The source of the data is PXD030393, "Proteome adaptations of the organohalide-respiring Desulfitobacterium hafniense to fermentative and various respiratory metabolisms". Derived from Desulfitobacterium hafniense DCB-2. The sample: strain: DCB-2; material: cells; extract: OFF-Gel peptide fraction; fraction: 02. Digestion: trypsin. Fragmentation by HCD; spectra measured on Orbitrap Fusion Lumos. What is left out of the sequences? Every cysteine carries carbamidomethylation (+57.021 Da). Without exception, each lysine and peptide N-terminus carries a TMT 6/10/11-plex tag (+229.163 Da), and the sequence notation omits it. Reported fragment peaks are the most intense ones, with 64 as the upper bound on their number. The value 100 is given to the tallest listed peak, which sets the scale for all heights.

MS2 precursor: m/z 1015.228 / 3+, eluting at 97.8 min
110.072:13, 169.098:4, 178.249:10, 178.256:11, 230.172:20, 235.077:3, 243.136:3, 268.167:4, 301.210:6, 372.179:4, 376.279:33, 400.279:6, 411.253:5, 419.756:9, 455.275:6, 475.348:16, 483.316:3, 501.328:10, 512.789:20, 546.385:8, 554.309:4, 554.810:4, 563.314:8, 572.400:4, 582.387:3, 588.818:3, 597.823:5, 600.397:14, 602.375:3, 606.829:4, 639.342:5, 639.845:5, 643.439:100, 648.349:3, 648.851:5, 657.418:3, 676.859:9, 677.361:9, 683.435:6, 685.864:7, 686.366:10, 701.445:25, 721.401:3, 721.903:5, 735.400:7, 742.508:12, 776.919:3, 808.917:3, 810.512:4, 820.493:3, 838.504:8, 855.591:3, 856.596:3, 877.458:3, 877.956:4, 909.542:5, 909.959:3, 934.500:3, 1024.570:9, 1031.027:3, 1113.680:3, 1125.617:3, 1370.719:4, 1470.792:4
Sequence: AVTVTHADTSTGVM[Oxidation]SNLEELVPAVK
P(correct): 99%
Mods: oxidation on M14
Calculated monoisotopic mass: 3042.6313 Da
Share of listed intensity explained: 85%
Bond coverage: 20 of 24
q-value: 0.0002
Protein: Alanine--glyoxylate transaminase (Dhaf_4850, B8G0A9)
Location: 131-155
Protein's organism: Desulfitobacterium hafniense
Measured neutral mass: 3042.662 Da
Peak labels: 110.072 is imm. H; 169.098 is int(PA); 230.172 is intact tag; 235.077 is int(M[Oxidation]S); 243.136 is int(LE); 268.167 is int(VPA); 301.210 is b1+; 372.179 is int(LEE); 376.279 is y1+; 400.279 is b2+; 419.756 is b6++; 455.275 is b7++; 475.348 is y2+; 483.316 is b3-H2O+; 501.328 is b3+; 512.789 is b8++; 546.385 is y3+; 554.309 is b9-H2O++; 554.810 is b9-H2O++ iso1; 563.314 is b9++; 572.400 is a4+; 582.387 is b4-H2O+; 597.823 is b10-H2O++; 600.397 is b4+; 606.829 is b10++; 643.439 is y4+; 648.349 is b11-H2O++; 676.859 is b12-H2O++; 677.361 is b12-H2O++ iso1; 683.435 is b5-H2O+; 685.864 is b12++; 686.366 is b12++ iso1; 701.445 is b5+; 735.400 is b13++; 742.508 is y5+; 808.917 is b14++; 810.512 is a6+; 820.493 is b6-H2O+; 838.504 is b6+; 855.591 is y6+; 909.542 is b7+; 1024.570 is b8+; 1113.680 is y8+; 1125.617 is b9+; 1370.719 is b12+